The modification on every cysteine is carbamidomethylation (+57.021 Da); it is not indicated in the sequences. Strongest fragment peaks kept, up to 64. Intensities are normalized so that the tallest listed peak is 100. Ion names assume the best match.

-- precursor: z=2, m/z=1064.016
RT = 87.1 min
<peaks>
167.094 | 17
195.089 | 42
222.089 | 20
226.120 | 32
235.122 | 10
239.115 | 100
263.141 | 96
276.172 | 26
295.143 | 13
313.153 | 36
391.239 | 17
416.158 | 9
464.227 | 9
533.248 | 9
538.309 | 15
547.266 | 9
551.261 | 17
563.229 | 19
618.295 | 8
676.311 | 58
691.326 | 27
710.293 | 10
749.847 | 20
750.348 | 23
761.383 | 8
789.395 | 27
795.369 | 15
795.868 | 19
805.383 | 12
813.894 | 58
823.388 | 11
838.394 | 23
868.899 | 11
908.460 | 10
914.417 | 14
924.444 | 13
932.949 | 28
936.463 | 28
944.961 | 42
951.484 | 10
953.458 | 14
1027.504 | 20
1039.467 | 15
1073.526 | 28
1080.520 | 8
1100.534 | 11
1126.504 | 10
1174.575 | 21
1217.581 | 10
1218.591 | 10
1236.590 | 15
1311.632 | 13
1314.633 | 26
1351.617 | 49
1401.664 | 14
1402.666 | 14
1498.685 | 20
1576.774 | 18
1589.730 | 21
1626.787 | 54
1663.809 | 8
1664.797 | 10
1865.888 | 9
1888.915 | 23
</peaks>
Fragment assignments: 263.14 = y2, 391.24 = y3, 538.31 = y4, 953.46 = y7, 1100.53 = y8, 1576.77 = y12, 1663.81 = y13, 1888.92 = y15, 944.96 = y15++, 239.12 = b2, 464.23 = b4, 551.26 = b5, 914.42 = b8, 1027.50 = b9, 1174.58 = b10, 1311.63 = b11, 1589.73 = b13, 795.37 = b13++, 868.90 = b14++, 932.95 = b15++, 533.25 = b5-H2O, 924.44 = b15-NH3++, 295.14 = int PQS-H2O, 313.15 = int PQS, 416.16 = int HYD, 547.27 = int PQSPH, 563.23 = int FHYD, 676.31 = int PQSPHE, 761.38 = int PHEIFH, 795.87 = b13++ isotope
Ranked matches: {"THPQSPHEIFHYDFKPF": 0.99}
Mods: none
Calculated monoisotopic mass: 2126.0010 Da
Backbone bonds with an ion: 10 of 16
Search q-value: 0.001
Protein: Putative vitellogenin-1 (A0A4D5RFE2)
Residues: 522-538
Observed mass: 2126.017 Da
Residues whose order the peaks leave open: T1-H2, P3-Q4, P6-E8, Y12-D13, P16-F17

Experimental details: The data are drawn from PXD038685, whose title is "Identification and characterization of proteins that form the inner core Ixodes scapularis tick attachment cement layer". Organisms in this study: Ixodes scapularis and Oryctolagus cuniculus. Sample conditions: extract: urea protein extract, trypsin digest. The digestion used trypsin. What were the spectra measured on? Q Exactive HF.